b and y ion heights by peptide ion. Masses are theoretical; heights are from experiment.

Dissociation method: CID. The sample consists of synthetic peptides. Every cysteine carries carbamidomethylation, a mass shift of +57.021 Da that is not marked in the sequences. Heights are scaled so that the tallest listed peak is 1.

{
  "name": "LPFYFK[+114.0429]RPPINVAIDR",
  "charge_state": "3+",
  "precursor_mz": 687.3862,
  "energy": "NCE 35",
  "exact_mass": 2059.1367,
  "mz_values": [211.144, 358.213, 474.267, 497.788, 521.276, 533.795, 573.336, 575.838, 582.322, 630.848, 668.344, 696.907, 744.411, 770.441, 793.946, 829.464, 851.973, 886.006, 897.515, 910.482, 925.507, 943.520, 974.034, 994.568, 1066.583],
  "intensity_values": [0.02, 0.05, 0.03, 0.06, 0.03, 0.03, 0.03, 0.25, 0.03, 0.08, 0.30, 0.21, 0.02, 0.59, 0.03, 0.03, 1.00, 0.02, 0.02, 0.05, 0.48, 0.06, 0.10, 0.05, 0.02],
  "assignment": ["b2", "b3", "y4", "y9++", "b4", "b7++", "y5", "y10++", "b8++", "b9++", "b5", "y11++", "b11++", "y12++", "b12++", "b13++", "y13++", "b14++", "y8", "b6", "y14++", "b15++", "y15++", "y9", "b7"]
}

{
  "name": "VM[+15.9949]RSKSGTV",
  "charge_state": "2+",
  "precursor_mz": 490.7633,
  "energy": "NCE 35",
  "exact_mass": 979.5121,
  "mz_values": [403.212, 432.224, 441.229, 618.339],
  "intensity_values": [0.20, 0.90, 1.00, 0.30],
  "assignment": ["b3", "b8++", "y8++", "b5"]
}

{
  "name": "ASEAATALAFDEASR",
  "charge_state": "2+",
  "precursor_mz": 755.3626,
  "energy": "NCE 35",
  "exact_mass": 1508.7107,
  "mz_values": [262.151, 288.119, 333.188, 359.156, 430.193, 462.231, 531.241, 577.258, 602.278, 676.328, 715.362, 719.844, 724.326, 786.399, 795.363, 908.447, 933.468, 979.484, 1048.495, 1080.532, 1151.569, 1177.537, 1222.606, 1248.574, 1335.606],
  "intensity_values": [0.07, 0.02, 0.06, 0.03, 0.05, 0.12, 0.05, 0.40, 0.16, 0.03, 0.31, 0.01, 0.85, 0.30, 1.00, 0.70, 0.16, 0.31, 0.08, 0.32, 0.09, 0.05, 0.04, 0.11, 0.04],
  "assignment": ["y2", "b3", "y3", "b4", "b5", "y4", "b6", "y5", "b7", "y13++", "b8", "y14++", "y6", "b9", "y7", "y8", "b10", "y9", "b11", "y10", "y11", "b12", "y12", "b13", "b14"]
}

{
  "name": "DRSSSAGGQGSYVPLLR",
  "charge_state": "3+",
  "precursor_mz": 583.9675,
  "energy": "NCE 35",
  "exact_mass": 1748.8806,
  "mz_values": [175.119, 201.147, 223.603, 249.674, 272.135, 288.203, 299.208, 331.149, 359.167, 380.739, 401.287, 423.689, 446.199, 452.199, 495.715, 498.340, 516.795, 533.231, 545.306, 573.817, 577.247, 597.408, 604.269, 609.336, 626.781, 661.290, 675.308, 696.367, 718.311, 731.850, 739.884, 760.472, 788.392, 817.934, 846.370, 847.504, 903.391, 904.525, 990.424, 1153.487, 1252.555],
  "intensity_values": [0.03, 0.04, 0.01, 0.15, 0.03, 0.04, 0.04, 0.02, 0.05, 0.04, 0.06, 0.25, 0.04, 0.24, 0.28, 1.00, 0.09, 0.10, 0.23, 0.29, 0.04, 0.45, 0.14, 0.16, 0.90, 0.14, 0.08, 0.14, 0.11, 0.08, 0.07, 0.37, 0.13, 0.01, 0.15, 0.19, 0.05, 0.21, 0.04, 0.03, 0.03],
  "assignment": ["y1", "y3++", "b4++", "y4++", "b2", "y2", "y5++", "b7++", "b3", "y6++", "y3", "b9++", "b4", "b10++", "b11++", "y4", "y9++", "b5", "y10++", "y11++", "b12++", "y5", "b6", "y12++", "b13++", "b7", "b14++", "y14++", "b8", "b15++", "y15++", "y6", "b16++", "y16++", "b9", "y7", "b10", "y8", "b11", "b12", "b13"]
}